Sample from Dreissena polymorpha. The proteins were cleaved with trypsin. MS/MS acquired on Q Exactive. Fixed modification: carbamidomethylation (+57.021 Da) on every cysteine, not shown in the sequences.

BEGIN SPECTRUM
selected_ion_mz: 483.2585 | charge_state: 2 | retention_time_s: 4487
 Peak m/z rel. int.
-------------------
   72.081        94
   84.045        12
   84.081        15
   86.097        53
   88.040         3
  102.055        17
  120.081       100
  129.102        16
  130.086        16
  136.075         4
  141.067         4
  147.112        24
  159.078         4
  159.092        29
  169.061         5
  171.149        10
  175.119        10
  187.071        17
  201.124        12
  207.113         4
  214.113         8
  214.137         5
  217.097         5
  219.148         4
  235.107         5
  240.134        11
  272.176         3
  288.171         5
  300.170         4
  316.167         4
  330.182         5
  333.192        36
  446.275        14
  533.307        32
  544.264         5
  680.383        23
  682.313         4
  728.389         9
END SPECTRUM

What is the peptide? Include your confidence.
EGVFSLWK
Assignment confidence: 99%

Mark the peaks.
147.11 [y1], 333.19 [y2], 446.28 [y3], 533.31 [y4], 187.07 [b2], 129.10 [y1-H2O], 130.09 [y1-NH3], 316.17 [y2-NH3], 169.06 [b2-H2O], 102.06 [a1], 159.08 [a2], 201.12 [SL internal], 207.11 [FS-CO internal], 217.10 [FS-H2O internal], 235.11 [FS internal], 272.18 [LW-CO internal], 300.17 [LW internal], 72.08 [immonium V], 84.05 [immonium E-H2O], 84.08 [immonium K-NH3], 86.10 [immonium L/I], 120.08 [immonium F], 159.09 [immonium W]